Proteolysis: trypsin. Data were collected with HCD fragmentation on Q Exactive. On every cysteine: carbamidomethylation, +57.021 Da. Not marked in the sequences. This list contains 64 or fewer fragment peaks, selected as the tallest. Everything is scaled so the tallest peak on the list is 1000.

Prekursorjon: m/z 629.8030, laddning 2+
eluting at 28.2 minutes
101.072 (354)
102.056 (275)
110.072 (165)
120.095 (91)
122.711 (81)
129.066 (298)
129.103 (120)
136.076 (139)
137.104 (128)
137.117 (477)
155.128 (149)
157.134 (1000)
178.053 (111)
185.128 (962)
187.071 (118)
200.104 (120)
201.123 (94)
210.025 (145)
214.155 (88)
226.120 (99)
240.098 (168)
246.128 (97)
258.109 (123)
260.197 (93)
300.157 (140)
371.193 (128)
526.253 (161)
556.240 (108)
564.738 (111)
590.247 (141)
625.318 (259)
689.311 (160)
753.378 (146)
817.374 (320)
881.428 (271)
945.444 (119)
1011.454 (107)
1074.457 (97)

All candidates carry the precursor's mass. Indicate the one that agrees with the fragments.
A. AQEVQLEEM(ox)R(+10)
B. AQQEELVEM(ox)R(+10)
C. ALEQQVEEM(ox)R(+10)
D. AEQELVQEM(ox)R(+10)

C

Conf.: 0.99
What each peak is:
101.072: imm. Q
102.056: imm. E
157.134: a2
185.128: b2
371.193: int(LEQ)
526.253: y4-CH4SO
590.247: y4
625.318: y5-CH4SO
689.311: y5
753.378: y6-CH4SO
817.374: y6
881.428: y7-CH4SO
945.444: y7
1074.457: b9